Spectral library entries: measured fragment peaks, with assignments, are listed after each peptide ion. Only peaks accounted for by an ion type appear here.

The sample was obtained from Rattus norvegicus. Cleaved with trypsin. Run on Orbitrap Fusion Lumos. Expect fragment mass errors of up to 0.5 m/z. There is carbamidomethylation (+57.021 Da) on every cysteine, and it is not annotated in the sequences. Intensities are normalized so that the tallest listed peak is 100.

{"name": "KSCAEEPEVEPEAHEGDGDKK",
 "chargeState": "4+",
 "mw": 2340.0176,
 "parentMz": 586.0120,
 "peaks": [[353.2,5,"b6^2"],[466.2,8,"b8^2"],[516.0,11,"b9^2"],[543.6,11,"y10^2"],[546.4,100,"y15^3"],[576.3,25,"b5"],[656.5,23,"y12^2"],[818.9,14,"y15^2"]]}
Estimated confidence: 0.99

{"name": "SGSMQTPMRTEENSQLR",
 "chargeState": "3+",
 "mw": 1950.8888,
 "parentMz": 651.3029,
 "peaks": [[473.3,11,"b5-H2O"],[567.0,12,"y9^2"],[592.2,19,"b6"],[617.5,14,"y5"],[681.1,88,"y11^2"],[725.6,11,"b13^2"],[731.6,100,"y12^2"],[746.5,11,"y6"],[768.8,28,"b14^2"],[795.7,74,"y13^2"],[861.1,33,"y14^2"],[904.6,17,"y15^2"]]}
Estimated confidence: 0.99

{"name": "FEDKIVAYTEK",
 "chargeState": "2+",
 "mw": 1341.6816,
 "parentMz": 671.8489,
 "peaks": [[249.2,14,"a2"],[392.2,12,"b3"],[476.5,14,"y8^2"],[520.3,18,"b4"],[533.9,66,"y9^2"],[540.5,14,"y4"],[611.4,41,"y5"],[615.5,16,"b5-H2O"],[633.4,36,"b5"],[662.6,100,"precursor-H2O^2"],[710.5,70,"y6"],[711.4,22,"y6 iso1"],[732.4,35,"b6"],[823.5,51,"y7"],[824.6,22,"y7 iso1"],[951.7,16,"y8"],[1066.7,25,"y9"]]}
Estimated confidence: 0.99